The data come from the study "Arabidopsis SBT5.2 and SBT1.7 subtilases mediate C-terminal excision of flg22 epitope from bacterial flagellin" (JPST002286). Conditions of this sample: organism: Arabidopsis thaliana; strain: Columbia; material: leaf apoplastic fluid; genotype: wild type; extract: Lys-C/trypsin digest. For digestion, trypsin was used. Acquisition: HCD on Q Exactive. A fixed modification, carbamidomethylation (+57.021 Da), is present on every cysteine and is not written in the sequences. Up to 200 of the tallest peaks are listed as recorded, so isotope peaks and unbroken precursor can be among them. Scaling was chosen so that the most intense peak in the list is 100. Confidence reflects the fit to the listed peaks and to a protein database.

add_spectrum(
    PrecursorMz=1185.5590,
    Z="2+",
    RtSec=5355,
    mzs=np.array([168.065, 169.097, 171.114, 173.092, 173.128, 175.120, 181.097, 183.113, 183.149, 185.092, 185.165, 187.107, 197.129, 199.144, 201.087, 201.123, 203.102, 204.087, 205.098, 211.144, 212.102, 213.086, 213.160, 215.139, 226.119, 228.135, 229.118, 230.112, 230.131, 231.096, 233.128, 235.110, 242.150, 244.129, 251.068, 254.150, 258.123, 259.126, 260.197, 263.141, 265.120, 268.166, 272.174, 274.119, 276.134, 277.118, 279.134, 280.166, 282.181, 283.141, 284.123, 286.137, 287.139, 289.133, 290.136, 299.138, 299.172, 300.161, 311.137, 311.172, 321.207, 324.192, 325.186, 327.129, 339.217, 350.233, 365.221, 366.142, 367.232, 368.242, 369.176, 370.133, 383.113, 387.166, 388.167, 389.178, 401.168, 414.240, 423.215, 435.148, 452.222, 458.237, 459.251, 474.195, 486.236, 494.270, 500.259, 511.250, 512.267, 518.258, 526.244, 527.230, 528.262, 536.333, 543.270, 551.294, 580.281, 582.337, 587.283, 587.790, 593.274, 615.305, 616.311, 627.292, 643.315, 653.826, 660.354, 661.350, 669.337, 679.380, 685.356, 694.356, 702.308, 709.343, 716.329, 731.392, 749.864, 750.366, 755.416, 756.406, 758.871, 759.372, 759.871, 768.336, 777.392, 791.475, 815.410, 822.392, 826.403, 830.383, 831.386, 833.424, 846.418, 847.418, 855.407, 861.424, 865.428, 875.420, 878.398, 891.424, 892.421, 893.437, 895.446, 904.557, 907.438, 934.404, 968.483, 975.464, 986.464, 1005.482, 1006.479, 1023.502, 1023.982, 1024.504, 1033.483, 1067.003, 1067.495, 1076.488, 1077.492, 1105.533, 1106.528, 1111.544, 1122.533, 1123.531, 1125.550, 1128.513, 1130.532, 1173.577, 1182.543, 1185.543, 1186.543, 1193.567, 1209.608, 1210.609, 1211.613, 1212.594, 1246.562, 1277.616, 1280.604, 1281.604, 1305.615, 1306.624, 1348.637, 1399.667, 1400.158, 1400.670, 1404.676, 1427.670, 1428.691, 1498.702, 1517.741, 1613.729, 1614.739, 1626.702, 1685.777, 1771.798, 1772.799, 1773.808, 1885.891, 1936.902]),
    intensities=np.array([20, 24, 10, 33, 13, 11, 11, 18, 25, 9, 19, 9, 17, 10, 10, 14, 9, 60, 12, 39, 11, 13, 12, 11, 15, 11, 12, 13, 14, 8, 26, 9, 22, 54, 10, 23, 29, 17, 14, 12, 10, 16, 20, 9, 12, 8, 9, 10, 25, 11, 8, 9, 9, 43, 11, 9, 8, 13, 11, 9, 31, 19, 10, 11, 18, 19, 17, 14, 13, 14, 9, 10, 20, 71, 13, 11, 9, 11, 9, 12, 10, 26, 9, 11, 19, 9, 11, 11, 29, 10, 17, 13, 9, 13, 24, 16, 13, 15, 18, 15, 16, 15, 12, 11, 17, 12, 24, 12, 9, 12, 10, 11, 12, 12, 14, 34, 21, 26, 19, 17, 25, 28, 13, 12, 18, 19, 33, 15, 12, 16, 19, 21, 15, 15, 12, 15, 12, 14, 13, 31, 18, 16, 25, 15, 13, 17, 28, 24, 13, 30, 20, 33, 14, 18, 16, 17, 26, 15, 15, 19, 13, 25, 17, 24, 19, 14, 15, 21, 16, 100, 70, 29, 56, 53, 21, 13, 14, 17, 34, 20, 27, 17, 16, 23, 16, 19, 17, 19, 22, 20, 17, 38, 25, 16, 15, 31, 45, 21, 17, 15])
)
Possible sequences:
  WAEVLSADAFSAFEDAGLDDIK - firm, 99%
Modifications: none | Molecular formula: C107H156N24O37 | Calculated mass: 2369.1063 Da | Share of listed intensity explained: 18% | Cleavages seen: 15 of 21 | Precursor neutral mass: 2369.103 Da
Interpreted peaks: a2 = 230.131 | b2 = 258.123 | y2 = 260.197 | b3 = 387.166 | b3 isotope = 388.167 | a4 = 458.237 | b4 = 486.236 | y6 = 660.354 | y7 = 731.392 | y14++ = 749.864 | y14++ isotope = 750.366 | y8 = 846.418 | y8 isotope = 847.418 | y9 = 975.464 | y10 = 1122.533 | y10 isotope = 1123.531 | y11 = 1193.567 | y12 = 1280.604 | y12 isotope = 1281.604 | y13 = 1427.670 | y14 = 1498.702 | y15 = 1613.729 | y15 isotope = 1614.739 | y17 = 1771.798 | y17 isotope = 1772.799 | y17 2nd isotope = 1773.808